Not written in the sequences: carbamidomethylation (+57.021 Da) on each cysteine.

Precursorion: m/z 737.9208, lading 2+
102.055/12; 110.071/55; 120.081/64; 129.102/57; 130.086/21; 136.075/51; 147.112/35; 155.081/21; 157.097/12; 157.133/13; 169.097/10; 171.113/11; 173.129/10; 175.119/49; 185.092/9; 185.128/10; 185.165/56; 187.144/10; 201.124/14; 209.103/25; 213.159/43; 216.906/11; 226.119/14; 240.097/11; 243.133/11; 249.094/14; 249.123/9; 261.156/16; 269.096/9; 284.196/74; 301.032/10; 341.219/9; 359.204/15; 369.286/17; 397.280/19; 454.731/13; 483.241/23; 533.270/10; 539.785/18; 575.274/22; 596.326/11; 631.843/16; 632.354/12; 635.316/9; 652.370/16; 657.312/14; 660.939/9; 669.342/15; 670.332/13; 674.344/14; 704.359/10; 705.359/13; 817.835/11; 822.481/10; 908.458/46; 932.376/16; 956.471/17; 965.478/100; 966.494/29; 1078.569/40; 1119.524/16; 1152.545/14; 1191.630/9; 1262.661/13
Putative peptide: LVALIGPHVSEPSR
Certainty: 0.99
Could also be: none close
Monoisotopic mass: 1473.8304 Da; Bonds covered: 9 of 13; Measured neutral mass: 1473.827 Da
Peak identities:
102.055/12 (immonium E); 110.071/55 (immonium H); 120.081/64 (?); 129.102/57 (?); 130.086/21 (?); 136.075/51 (?); 147.112/35 (?); 155.081/21 (int. GP); 157.097/12 (int. PS-28); 157.133/13 (int. AL-28); 169.097/10 (?); 171.113/11 (int. VA); 173.129/10 (?); 175.119/49 (y1); 185.092/9 (int. PS); 185.128/10 (int. AL); 185.165/56 (a2); 187.144/10 (?); 201.124/14 (?); 209.103/25 (?); 213.159/43 (b2); 216.906/11 (?); 226.119/14 (?); 240.097/11 (?); 243.133/11 (?); 249.094/14 (?); 249.123/9 (?); 261.156/16 (?); 269.096/9 (?); 284.196/74 (b3); 301.032/10 (?); 341.219/9 (?); 359.204/15 (y3); 369.286/17 (a4); 397.280/19 (b4); 454.731/13 (y8^2); 483.241/23 (y9^2); 533.270/10 (?); 539.785/18 (y10^2); 575.274/22 (y5); 596.326/11 (y11^2); 631.843/16 (y12^2); 632.354/12 (?); 635.316/9 (?); 652.370/16 (?); 657.312/14 (y6-17); 660.939/9 (?); 669.342/15 (?); 670.332/13 (?); 674.344/14 (y6); 704.359/10 (?); 705.359/13 (?); 817.835/11 (?); 822.481/10 (?); 908.458/46 (y8); 932.376/16 (?); 956.471/17 (?); 965.478/100 (y9); 966.494/29 (?); 1078.569/40 (y10); 1119.524/16 (?); 1152.545/14 (?); 1191.630/9 (y11); 1262.661/13 (?)

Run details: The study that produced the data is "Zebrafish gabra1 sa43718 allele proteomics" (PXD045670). In terms of species, the sample is from Danio rerio. Experimental condition: material: whole brain homogenate. The proteins underwent trypsin digestion. What were the spectra measured on? Q Exactive.